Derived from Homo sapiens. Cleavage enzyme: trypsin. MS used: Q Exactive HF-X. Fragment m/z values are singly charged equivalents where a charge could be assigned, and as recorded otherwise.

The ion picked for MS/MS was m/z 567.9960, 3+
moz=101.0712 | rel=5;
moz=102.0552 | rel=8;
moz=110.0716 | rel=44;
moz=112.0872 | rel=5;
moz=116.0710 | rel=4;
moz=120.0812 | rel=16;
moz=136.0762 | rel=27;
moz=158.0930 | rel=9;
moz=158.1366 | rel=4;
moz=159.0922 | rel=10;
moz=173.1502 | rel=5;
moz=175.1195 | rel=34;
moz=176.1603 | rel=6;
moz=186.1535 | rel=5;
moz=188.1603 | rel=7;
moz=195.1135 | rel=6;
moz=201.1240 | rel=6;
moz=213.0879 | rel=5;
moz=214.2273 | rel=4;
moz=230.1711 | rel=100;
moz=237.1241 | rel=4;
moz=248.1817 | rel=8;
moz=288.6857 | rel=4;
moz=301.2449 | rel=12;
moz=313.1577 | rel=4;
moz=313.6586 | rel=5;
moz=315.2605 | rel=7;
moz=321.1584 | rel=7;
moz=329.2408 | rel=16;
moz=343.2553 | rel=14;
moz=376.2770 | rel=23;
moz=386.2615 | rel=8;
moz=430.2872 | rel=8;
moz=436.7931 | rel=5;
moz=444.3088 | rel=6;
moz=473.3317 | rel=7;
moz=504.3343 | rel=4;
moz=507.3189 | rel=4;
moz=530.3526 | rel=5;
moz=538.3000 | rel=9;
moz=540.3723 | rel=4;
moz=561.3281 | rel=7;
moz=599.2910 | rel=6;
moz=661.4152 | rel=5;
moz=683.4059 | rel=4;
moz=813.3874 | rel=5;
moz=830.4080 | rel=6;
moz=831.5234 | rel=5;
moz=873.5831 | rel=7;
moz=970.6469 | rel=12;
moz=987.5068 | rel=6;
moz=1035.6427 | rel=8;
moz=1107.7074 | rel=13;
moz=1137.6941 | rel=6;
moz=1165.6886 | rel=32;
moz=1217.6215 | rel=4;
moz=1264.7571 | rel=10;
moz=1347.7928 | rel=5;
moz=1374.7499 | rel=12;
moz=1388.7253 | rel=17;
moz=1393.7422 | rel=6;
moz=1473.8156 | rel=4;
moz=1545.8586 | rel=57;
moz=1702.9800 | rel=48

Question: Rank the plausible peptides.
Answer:
* [TMT6plex]-VWK[TMT6plex]YEVTYR (confidence 99%)

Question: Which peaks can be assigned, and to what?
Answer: 102.0552 (Imm-E), 112.0872 (Imm-R-NH3), 136.0762 (Imm-Y), 158.0930 (y1-NH3), 159.0922 (Imm-W), 175.1195 (y1), 230.1711 (intact tag), 301.2449 (a1), 321.1584 (y2-NH3), 329.2408 (b1), 436.7931 (b3++), 538.3000 (y4), 813.3874 (y6-NH3), 830.4080 (y6), 1035.6427 (b4)

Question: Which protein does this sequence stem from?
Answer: Ephrin type-A receptor 2 (EPHA2, P29317), residues 466 to 474.

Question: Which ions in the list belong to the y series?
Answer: y1, y4 and y6.